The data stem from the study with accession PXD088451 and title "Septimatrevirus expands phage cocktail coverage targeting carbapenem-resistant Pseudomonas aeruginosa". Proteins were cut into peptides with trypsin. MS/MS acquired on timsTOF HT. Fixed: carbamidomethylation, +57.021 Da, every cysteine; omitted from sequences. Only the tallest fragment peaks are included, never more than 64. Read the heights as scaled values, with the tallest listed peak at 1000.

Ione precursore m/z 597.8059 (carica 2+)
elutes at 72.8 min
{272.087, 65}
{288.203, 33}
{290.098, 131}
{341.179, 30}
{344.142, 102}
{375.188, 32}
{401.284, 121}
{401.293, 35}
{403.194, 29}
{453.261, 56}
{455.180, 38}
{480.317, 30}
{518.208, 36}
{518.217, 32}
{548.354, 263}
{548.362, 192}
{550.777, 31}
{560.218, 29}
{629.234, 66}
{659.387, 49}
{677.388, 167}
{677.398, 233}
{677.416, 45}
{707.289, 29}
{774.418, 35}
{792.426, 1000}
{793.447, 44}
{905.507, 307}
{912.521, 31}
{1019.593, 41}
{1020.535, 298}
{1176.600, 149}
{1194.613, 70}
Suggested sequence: SSDLDEFILR 0.99
Modifications: none | Formula: C52H83N13O19 | Theoretical neutral mass: 1193.5928 Da | Precursor mass error: +3.7 ppm | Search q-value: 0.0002 | Protein: Internal (Core) protein (A0A6M4B765) | Measured neutral mass: 1193.597 Da | Order not shown by the fragments: L9-R10
Matched peaks:
- 288.203: y2
- 401.284: y3
- 548.354: y4
- 677.398: y5
- 792.426: y6
- 905.507: y7
- 453.261: y7^2+
- 1020.535: y8
- 290.098: b3
- 518.208: b5
- 659.387: y5-18
- 774.418: y6-18
- 272.087: b3-18
- 344.142: int. DLD